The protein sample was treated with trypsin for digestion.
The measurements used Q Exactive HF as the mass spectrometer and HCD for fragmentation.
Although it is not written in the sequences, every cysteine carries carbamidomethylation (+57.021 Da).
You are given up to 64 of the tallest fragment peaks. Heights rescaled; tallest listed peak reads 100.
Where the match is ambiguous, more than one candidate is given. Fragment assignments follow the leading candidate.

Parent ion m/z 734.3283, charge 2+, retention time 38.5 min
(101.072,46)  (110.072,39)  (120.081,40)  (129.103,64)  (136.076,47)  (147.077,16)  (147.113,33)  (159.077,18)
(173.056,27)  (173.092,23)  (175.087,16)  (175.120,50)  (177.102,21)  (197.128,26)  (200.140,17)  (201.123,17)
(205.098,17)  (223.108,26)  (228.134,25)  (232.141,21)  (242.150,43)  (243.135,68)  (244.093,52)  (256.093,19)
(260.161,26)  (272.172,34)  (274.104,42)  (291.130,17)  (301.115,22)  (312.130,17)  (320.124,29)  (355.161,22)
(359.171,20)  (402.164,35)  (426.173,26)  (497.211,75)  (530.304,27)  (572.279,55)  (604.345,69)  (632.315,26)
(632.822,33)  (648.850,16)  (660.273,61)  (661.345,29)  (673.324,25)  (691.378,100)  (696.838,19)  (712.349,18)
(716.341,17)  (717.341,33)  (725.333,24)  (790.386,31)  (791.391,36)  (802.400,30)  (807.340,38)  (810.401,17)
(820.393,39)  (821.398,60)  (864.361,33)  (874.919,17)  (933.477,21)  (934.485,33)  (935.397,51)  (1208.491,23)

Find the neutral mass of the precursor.
1466.642 Da, from (m/z − 1.00728) × 2.

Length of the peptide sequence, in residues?
14 residues long.

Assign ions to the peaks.
260.161,y2+
312.130,b3+
426.173,b4+
497.211,b5+
660.273,b6+
807.340,b7+
864.361,b8+
935.397,b9+
1208.491,b12+
242.150,y2-H2O+
243.135,y2-NH3+
147.077,a2+
256.093,internal TGD-H2O
274.104,internal TGD
301.115,internal GDQ
402.164,internal TGDQ
101.072,Imm-Q
110.072,Imm-H
120.081,Imm-F
136.076,Imm-Y

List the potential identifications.
SSHNAYFGATGDQL
Match confidence: near certain, 99%

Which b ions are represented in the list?
b3, b4, b5, b6, b7, b8, b9 and b12.